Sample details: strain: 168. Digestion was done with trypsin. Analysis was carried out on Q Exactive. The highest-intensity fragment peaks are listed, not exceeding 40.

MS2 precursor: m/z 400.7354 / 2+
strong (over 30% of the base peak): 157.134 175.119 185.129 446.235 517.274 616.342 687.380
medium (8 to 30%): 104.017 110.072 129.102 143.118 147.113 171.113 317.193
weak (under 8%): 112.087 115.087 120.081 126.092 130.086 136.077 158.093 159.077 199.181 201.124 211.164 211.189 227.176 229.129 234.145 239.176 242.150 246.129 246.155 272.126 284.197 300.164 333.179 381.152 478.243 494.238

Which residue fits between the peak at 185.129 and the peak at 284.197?
The step is 99.068; valine (V) has residue mass 99.068 and matches it.

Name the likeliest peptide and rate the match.
IAVAEAAR
ID confidence: very high, 99%
Other contenders: none close

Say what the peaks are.
m/z 616.342: y6
m/z 517.274: y5
m/z 185.129: b2
m/z 157.134: a2
m/z 687.380: y7
m/z 175.119: y1
m/z 446.235: y4
m/z 317.193: y3
m/z 143.118: int AV-CO
m/z 171.113: int AV
m/z 158.093: y1-NH3
m/z 300.164: y3-NH3
m/z 272.126: int AEA
m/z 284.197: b3
m/z 229.129: y2-NH3
m/z 246.155: y2
m/z 112.087: imm(R-NH3)
m/z 242.150: int AVA

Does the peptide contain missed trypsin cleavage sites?
Zero.

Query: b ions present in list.
b2 and b3.